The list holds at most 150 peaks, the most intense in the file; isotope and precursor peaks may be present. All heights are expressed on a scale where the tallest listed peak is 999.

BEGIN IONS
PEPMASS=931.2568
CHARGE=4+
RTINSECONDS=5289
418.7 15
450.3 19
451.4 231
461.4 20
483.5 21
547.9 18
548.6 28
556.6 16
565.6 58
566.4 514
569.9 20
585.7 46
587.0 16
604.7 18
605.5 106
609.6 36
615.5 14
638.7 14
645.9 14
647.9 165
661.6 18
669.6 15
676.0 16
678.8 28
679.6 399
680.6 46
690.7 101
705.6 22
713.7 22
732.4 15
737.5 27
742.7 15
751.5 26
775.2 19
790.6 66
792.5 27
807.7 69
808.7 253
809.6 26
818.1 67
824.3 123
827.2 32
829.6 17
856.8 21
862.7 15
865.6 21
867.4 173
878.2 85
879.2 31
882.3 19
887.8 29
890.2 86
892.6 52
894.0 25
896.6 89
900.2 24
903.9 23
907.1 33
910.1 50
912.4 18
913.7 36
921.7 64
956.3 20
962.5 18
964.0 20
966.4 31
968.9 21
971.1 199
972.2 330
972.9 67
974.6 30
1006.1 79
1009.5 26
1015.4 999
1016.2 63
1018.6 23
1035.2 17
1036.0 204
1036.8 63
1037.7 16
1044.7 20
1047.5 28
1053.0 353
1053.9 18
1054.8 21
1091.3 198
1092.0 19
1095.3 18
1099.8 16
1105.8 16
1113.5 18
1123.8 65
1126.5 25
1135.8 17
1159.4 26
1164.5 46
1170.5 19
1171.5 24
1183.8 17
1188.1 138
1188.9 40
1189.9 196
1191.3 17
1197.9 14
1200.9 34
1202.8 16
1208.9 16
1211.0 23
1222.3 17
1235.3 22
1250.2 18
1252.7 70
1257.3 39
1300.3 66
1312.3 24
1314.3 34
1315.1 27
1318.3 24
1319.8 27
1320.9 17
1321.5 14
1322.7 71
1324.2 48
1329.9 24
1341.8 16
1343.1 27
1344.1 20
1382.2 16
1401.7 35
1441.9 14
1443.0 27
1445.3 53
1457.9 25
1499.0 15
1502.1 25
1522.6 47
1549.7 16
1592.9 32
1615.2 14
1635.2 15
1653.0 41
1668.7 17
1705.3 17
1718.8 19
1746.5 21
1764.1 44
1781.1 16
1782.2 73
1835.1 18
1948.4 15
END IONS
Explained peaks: y1 451.4, b3++ 483.5, y2 566.4, b5++ 605.5, y3 679.6, y3 isotope 680.6, y4-H2O 790.6, a2 or y4 808.7, b14+++ 824.3, y12++ 827.2, b15+++ 867.4, b7++ 878.2, b16+++ 896.6, b8++ 913.7, y5 921.7, b9++ 971.1, b18+++ 972.2, b19+++ 1015.4, b10++ 1036.0, b20+++ 1053.0, b21+++ 1091.3, y7 1123.8, b13++ 1171.5, y16++ 1200.9, y8 1252.7, y17++ 1257.3, b15++ 1300.3, b18++ 1457.9, y12 1653.0
ID: (tmtpro)-K(tmtpro)VEEDLK(tmtpro)ADEPSSEESDLEIDK(tmtpro)
How sure: almost certain, 99%
Modified residues: a TMTpro tag on the N-terminus, a TMTpro tag on K1, a TMTpro tag on K7 and a TMTpro tag on K22
Precursor error: +1.1 ppm
Neutral mass: 3720.998 Da
Order not fixed by the main ion series: K1-E3, E4-D5, P11-S13

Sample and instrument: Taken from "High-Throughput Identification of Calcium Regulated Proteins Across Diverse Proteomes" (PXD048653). Organism(s): Homo sapiens. HEK293T lysate mixed with EGTA, CaCl2, MgCl2 or both, heated 42-62 °C, soluble fraction collected; reduced, alkylated, SP3 cleanup, LysC/trypsin digestion, TMTpro labelling, fractionation; Orbitrap Eclipse LC-MS/MS. Sample details: strain: HEK293T; material: cell lysate, soluble fraction after heating; treatment: thermal gradient 42-62 °C (PISA). Enzyme: trypsin. How were the spectra acquired? On Orbitrap Eclipse, using CID. MS2 resolution: low (0.5 m/z tolerance).